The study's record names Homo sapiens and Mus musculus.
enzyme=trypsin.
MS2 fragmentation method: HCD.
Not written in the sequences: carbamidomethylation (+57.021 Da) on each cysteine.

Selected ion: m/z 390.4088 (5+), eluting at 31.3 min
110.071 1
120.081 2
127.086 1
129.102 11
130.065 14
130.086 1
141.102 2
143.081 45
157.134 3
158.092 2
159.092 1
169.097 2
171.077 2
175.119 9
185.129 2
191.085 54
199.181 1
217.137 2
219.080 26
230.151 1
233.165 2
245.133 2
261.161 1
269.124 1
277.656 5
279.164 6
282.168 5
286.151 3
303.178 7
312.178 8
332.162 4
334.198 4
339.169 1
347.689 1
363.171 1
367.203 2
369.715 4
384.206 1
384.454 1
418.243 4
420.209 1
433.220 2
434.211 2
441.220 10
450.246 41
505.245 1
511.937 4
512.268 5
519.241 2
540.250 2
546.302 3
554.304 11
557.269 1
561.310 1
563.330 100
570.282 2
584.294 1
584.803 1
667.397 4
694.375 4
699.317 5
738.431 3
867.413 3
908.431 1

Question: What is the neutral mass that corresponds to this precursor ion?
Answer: Take the m/z, subtract 1.00728, multiply what remains by 5, and you get 1947.008 Da.

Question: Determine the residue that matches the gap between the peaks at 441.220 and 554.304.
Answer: That is a gap of 113.084, so it matches leucine or isoleucine (L/I) (residue mass 113.084).

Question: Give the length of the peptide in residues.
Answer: It contains 17 residues.

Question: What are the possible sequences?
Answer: {"NATKPSRDWGPALLEHR": 0.99}

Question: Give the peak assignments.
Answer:
110.071 immonium H
158.092 a2
159.092 immonium W
175.119 y1
269.124 b3-H2O
277.656 y4^2+
279.164 y7^3+
312.178 y2
334.198 y5^2+
369.715 y6^2+
418.243 y7^2+
441.220 y3
511.937 y13^3+
512.268 y13^3+ 13C
554.304 y4
738.431 y6

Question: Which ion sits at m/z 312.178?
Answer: At m/z 312.178: y2, corresponding to the last 2 residues (HR), charge 1+.

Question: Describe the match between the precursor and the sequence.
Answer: The theoretical m/z is 390.4088, which gives an error of +0.1 ppm.

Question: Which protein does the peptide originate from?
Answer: Sodium- and chloride-dependent glycine transporter 1 (SLC6A9, P48067, Homo sapiens), residues 646 to 662; it is shared, with other genes numbering 1.

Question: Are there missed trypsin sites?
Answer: 1 altogether: after R7.